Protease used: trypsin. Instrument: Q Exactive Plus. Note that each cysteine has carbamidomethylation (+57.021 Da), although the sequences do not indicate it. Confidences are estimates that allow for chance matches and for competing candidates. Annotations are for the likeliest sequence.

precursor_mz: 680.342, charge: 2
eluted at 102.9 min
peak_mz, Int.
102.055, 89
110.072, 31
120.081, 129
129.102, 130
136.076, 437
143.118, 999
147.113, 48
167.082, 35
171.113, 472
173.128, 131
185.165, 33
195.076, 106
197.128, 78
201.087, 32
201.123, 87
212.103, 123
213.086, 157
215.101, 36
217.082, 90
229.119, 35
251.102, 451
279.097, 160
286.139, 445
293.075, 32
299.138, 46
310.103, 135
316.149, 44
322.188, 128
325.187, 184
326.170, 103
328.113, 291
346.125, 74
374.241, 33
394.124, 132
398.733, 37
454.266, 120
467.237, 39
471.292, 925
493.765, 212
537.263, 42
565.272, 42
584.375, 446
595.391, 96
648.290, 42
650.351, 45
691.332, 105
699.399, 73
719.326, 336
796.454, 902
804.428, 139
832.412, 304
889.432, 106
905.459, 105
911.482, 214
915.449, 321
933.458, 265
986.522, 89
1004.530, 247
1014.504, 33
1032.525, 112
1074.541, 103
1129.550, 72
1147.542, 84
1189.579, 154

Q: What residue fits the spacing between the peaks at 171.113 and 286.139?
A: For a gap of 115.026, the match is aspartate (D), with residue mass 115.027.

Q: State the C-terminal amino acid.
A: Lysine (K)

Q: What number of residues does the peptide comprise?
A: It contains 12 residues.

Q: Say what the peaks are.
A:
129.10: y1-18
136.08: imm Y
143.12: a2
147.11: y1
171.11: b2
201.12: int(ID-28)
212.10: int(PN)
213.09: int(DP)
229.12: int(ID)
251.10: int(DY-28)
279.10: int(DY)
286.14: b3
325.19: int(LPN)
326.17: int(PDL)
328.11: int(DPD)
374.24: y3
394.12: int(DYD)
398.73: y7(2+)
454.27: y4-17
471.29: y4
537.26: int(PDLPN)
584.38: y5
650.35: int(PDLPNL)
699.40: y6
796.45: y7
911.48: y8
1074.54: y9
1189.58: y10

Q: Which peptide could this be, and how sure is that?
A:
* GIDYDPDLPNLK - almost certain

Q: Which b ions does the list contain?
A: b2 and b3.

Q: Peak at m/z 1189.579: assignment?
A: m/z 1189.579, ion y10, the last 10 residues (DYDPDLPNLK), charge 1+.